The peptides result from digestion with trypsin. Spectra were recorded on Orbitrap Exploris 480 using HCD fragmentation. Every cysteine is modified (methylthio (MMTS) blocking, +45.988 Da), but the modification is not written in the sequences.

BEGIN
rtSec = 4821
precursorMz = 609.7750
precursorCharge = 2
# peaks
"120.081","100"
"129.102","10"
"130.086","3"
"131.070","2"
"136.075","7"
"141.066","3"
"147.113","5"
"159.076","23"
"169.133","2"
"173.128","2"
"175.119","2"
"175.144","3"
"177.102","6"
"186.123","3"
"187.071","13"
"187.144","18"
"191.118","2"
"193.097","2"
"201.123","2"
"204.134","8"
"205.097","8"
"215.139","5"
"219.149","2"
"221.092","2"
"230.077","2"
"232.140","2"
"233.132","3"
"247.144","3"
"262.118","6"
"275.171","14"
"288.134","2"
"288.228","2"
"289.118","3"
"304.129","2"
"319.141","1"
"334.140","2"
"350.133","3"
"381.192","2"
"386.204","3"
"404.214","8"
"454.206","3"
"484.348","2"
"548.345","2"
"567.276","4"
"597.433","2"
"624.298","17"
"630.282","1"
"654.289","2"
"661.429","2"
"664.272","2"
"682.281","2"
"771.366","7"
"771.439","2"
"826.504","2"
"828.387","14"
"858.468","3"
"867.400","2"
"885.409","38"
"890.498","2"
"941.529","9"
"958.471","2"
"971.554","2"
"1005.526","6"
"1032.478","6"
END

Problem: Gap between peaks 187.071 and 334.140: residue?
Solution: The separation is 147.069, consistent with phenylalanine (F) at residue mass 147.068.

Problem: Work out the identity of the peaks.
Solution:
120.081  imm. F
885.409  y9
159.076  a2
624.298  y6
828.387  y8
275.171  y3
187.071  b2
129.102  y1-H2O
204.134  y2
404.214  y4
205.097  internal-FG
136.075  imm. Y
771.366  y7
262.118  internal-FGG
1032.478  y10
177.102  internal-FG-CO
147.113  y1
567.276  y5
386.204  y4-H2O
130.086  y1-NH3
186.123  y2-H2O
350.133  internal-GYE
221.092  internal-GY
334.140  b3
867.400  y9-H2O
193.097  internal-GY-CO
319.141  internal-GGFG

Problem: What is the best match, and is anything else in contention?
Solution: DAFGGFGYEAGK (prob. 0.99)